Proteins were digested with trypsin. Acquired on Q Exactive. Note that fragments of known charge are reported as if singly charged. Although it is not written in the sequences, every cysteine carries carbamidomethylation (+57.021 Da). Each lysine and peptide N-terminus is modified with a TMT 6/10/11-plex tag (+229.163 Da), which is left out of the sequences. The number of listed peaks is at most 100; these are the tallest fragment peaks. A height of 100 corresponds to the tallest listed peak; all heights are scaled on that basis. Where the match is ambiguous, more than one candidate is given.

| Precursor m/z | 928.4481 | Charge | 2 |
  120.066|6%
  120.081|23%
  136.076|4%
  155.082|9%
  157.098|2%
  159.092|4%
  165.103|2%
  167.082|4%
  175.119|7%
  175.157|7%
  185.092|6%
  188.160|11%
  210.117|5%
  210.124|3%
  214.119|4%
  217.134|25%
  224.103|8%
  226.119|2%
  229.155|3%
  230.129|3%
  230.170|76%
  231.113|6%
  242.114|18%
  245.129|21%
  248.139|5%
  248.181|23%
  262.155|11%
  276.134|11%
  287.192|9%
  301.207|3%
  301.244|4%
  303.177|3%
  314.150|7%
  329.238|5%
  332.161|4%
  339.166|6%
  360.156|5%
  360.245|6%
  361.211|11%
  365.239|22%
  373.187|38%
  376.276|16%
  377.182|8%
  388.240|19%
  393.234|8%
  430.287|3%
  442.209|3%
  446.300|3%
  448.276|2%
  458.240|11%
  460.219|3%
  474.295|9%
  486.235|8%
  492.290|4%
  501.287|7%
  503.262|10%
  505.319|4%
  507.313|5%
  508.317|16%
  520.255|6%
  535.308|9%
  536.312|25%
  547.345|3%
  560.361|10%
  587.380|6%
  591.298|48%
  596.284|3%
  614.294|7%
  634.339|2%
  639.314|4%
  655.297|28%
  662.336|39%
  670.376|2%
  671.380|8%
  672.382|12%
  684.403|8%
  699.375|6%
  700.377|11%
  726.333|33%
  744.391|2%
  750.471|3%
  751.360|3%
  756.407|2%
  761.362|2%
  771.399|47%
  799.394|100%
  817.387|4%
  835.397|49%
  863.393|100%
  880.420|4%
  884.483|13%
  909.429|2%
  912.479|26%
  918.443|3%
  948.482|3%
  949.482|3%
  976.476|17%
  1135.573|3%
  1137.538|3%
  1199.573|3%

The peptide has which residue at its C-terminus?
T, that is, threonine.

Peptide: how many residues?
Number of residues: 14.

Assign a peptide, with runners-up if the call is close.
{"YM[+15.9949]DAHIPGSPFQFT": "probable"}

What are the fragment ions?
120.066 (y1); 120.081 (immonium F); 136.076 (immonium Y); 224.103 (internal-PGS-H2O); 230.170 (tag ion); 242.114 (internal-PGS); 314.150 (internal-SPF-H2O); 332.161 (internal-SPF); 339.166 (internal-PGSP); 365.239 (a1); 373.187 (internal-PFQ); 377.182 (y3-H2O); 393.234 (b1); 460.219 (internal-SPFQ); 486.235 (internal-PGSPF); 520.255 (internal-PFQF); 591.298 (b3-CH4SO); 614.294 (internal-PGSPFQ); 639.314 (y5); 655.297 (b3); 662.336 (b4-CH4SO); 726.333 (b4); 799.394 (b5-CH4SO); 835.397 (a5); 863.393 (b5); 880.420 (y8); 912.479 (b6-CH4SO); 948.482 (a6); 949.482 (a6 M+1); 976.476 (b6); 1199.573 (b9-H2O)

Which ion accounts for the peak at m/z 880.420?
That peak, m/z 880.420, is y8: the last 8 residues (PGSPFQFT), charge 1+.

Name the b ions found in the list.
b1, b3, b4, b5 and b6.

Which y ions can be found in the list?
y1, y5 and y8.

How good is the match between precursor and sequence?
The m/z should be 928.4480 in theory, so the error is +0.2 ppm.